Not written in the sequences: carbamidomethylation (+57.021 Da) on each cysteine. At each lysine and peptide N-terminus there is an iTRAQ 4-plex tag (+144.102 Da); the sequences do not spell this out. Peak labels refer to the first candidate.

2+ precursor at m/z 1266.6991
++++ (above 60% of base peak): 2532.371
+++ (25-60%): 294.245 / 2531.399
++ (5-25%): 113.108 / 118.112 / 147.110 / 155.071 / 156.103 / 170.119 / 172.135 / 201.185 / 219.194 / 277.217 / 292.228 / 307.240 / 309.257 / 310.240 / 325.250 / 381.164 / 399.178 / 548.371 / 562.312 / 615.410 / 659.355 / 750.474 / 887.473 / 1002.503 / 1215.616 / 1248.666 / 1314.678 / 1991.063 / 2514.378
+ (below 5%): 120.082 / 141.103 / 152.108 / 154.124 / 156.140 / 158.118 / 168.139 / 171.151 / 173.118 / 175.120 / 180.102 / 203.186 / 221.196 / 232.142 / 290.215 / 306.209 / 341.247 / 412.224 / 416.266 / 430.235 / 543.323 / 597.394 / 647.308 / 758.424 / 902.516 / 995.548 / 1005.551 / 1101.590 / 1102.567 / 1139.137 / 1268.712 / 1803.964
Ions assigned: 175.120: y1, 232.142: y2, 659.355: b6, 1268.712: b13
Peptide: DLSAAGIGLLAAATQSLSM[+15.9949]PASLGR as its M+1 isotope - 50%; SEVFFQCKSPFILVGSSRR - 20%; DLSAAGIGLLAAATQSLSMP[+15.9949]ASLGR as its M+1 isotope - 5%
Observed mass: 2531.384 Da (M+1 peak)

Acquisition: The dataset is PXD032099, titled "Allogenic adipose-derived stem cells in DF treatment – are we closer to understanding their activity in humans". This one is from Homo sapiens. Sample details: material: wound scraping; clinical group: neuropathic diabetic foot ulcer. The digest was prepared with trypsin. The peptides were measured on Q Exactive. The peak lists were processed by MaxQuant, which moves fragments of known charge to their 1+ m/z.